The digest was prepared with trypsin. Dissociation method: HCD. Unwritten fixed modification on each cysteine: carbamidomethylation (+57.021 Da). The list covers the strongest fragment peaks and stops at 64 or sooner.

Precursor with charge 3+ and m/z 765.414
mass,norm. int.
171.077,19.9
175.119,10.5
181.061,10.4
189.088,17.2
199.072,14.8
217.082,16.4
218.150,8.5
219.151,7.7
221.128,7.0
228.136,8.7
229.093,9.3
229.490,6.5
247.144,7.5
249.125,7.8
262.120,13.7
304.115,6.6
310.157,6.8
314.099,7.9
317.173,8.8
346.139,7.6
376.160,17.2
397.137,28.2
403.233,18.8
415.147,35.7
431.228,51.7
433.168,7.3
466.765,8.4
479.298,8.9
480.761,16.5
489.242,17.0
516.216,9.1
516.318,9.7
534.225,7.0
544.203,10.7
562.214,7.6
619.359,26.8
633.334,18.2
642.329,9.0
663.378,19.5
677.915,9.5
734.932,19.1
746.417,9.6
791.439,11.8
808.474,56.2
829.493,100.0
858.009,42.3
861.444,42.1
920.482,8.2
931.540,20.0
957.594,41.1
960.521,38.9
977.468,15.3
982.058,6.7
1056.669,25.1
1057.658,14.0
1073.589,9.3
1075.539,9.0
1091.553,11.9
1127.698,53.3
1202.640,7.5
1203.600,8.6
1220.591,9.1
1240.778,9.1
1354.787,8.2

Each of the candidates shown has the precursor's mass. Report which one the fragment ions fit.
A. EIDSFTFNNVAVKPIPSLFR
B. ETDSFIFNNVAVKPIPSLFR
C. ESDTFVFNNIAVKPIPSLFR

ESDTFVFNNIAVKPIPSLFR, labeled C. Matched ions (b and y): 7 for A, 9 for B and 15 for C.

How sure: 0.99
Labelled peaks:
175.119,y1
189.088,a2
199.072,b2-H2O
217.082,b2
219.151,internal-FV-CO
221.128,internal-TF-CO
228.136,internal-NI
229.093,internal-NN
247.144,internal-FV
249.125,internal-TF
262.120,internal-FN
304.115,a3
314.099,b3-H2O
376.160,internal-FNN
415.147,b4-H2O
479.298,y8(2+)
562.214,b5-H2O
619.359,y5
677.915,y12(2+)
734.932,y13(2+)
808.474,y14(2+)
829.493,y7
858.009,y15(2+)
931.540,y16(2+)
957.594,y8
982.058,y17(2+)
1056.669,y9
1127.698,y10
1240.778,y11